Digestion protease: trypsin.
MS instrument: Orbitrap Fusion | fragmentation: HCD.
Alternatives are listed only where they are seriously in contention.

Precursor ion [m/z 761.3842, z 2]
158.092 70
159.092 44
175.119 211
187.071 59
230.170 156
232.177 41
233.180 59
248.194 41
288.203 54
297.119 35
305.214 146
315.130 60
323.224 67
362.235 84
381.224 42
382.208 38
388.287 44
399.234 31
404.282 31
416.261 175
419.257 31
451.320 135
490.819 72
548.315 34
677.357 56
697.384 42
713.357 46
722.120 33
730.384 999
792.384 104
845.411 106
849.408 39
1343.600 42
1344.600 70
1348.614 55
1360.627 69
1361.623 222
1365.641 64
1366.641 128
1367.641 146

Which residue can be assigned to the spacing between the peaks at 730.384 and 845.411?
The step is 115.027; aspartate (D) has residue mass 115.027 and matches it.

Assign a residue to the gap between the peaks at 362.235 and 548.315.
The residue mass of tryptophan (W) is 186.079, which matches the gap of 186.080.

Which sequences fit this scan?
[+304.2071]-GWEDGAGEQLR (prob. 0.99)

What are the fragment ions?
y1-NH3 = 158.09 | imm W = 159.09 | y1 = 175.12 | GE internal = 187.07 | y2 = 288.20 | GEQ-H2O internal = 297.12 | whole tag = 305.21 | GEQ internal = 315.13 | b1 = 362.24 | y3-NH3 = 399.23 | y3 = 416.26 | b2 = 548.32 | b3 = 677.36 | y7-NH3 = 713.36 | y7 = 730.38 | b4 = 792.38 | y8 = 845.41 | b5 = 849.41